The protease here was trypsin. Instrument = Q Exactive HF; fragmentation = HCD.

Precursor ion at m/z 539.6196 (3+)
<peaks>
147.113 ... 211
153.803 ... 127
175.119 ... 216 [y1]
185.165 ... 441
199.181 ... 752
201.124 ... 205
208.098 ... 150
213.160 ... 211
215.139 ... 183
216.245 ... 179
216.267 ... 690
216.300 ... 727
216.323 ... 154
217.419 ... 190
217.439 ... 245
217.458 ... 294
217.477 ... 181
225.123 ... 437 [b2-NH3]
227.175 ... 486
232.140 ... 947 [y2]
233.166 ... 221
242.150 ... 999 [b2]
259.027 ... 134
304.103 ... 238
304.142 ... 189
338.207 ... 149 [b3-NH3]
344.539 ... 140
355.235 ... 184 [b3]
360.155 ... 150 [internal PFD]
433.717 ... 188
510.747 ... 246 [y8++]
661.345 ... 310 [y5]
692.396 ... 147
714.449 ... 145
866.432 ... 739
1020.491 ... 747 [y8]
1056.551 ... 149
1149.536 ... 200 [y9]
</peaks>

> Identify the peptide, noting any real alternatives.
LQLLEPFDKWDGR
Probability correct: 99%